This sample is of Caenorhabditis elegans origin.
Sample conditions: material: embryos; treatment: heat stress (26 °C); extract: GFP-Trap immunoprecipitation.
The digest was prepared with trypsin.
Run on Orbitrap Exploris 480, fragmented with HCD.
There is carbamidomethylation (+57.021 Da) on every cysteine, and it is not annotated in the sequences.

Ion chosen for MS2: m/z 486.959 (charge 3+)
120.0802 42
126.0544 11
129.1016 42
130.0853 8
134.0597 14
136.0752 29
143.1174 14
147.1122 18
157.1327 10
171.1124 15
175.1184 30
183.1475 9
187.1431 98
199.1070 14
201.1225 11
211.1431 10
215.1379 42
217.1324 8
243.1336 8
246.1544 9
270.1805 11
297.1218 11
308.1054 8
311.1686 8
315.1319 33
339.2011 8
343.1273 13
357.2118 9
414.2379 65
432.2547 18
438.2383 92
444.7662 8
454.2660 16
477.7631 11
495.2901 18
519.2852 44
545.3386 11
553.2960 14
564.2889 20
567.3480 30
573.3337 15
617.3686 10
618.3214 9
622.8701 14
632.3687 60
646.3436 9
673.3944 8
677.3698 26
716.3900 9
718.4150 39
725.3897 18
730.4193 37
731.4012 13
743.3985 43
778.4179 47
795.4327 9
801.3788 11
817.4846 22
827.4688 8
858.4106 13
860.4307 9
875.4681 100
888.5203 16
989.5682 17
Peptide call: TLVGVTAVTTVNKR (0.99)
PTMs: none
Molecular formula: C63H115N19O20
Calculated mass: 1457.8566 Da
Source protein: General transcription and DNA repair factor IIH helicase/translocase subunit XPB (xpb-1, Q95PZ4)
Residues: 354-367
Observed mass: 1457.855 Da
Assignments:
y1 175.1184
a2 187.1431
b2 215.1379
int(LVG) 270.1805
int(VGVT) 357.2118
y8++ 444.7662
y9++ 495.2901
y11++ 573.3337
y5 617.3686
y12++ 622.8701
y6 718.4150
y7 817.4846
y8 888.5203
y9 989.5682